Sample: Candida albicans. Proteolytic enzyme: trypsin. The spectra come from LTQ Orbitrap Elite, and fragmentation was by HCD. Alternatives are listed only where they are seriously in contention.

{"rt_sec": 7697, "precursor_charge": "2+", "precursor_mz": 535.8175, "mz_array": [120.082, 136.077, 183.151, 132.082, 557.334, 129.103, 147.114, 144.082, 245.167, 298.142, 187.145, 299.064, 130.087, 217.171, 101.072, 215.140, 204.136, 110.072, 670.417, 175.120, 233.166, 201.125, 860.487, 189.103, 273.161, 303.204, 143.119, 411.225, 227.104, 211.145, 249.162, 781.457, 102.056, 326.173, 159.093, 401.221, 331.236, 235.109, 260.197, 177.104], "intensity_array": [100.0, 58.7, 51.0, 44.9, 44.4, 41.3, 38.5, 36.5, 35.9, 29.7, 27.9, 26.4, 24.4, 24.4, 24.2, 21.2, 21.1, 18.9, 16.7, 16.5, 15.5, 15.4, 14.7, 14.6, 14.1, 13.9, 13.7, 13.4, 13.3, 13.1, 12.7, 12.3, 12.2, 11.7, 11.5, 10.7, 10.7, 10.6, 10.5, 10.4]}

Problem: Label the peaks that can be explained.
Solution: [(183.151, "a(2)"), (129.103, "y(1)-H2O"), (147.114, "y(1)"), (130.087, "y(1)-NH3"), (204.136, "y(2)"), (303.204, "y(3)"), (211.145, "b(2)"), (326.173, "b(3)")]

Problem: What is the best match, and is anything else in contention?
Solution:
1. PLDTILDVGK	90%

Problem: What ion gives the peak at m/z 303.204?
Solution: The ion at m/z 303.204 is y(3), corresponding to the last 3 residues (VGK), charge 1+.

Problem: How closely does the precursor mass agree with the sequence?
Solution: Theoretical m/z = 535.8082, thus error = +17.3 ppm.